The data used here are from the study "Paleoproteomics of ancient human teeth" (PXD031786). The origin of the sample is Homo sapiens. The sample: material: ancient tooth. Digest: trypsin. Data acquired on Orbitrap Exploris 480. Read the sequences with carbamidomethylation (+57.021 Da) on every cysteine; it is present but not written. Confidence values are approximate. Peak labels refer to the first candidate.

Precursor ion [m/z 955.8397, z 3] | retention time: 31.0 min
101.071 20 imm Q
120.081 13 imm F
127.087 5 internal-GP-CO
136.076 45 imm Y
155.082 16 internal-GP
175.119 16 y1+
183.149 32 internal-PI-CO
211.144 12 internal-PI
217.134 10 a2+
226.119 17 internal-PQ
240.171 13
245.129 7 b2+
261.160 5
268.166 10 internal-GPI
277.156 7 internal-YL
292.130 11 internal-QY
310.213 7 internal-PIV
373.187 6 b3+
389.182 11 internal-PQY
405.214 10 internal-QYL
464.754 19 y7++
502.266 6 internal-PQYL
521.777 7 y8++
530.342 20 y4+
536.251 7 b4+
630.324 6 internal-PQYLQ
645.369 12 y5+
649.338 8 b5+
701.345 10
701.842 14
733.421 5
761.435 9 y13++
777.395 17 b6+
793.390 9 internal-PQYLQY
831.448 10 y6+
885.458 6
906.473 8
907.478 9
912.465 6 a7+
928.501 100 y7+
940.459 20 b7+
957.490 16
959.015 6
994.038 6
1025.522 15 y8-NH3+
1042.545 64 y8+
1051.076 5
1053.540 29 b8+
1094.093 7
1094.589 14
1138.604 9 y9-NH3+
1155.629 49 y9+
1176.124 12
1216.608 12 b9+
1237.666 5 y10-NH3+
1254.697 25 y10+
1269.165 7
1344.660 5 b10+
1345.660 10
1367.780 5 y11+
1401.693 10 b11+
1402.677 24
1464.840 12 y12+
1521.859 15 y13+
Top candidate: FPQYLQYLYQGPIVLNPWDQVKR
How sure: 98%
Molecular formula: C138H201N33O34
Cleavages seen: 19 of 22
Source protein: Alpha-S2-casein (CSN1S2, P02663)
Residues: 107-129
Species: Bos taurus
Neutral mass: 2864.497 Da
Order not fixed by the main ion series: F1-P2, Q20-K22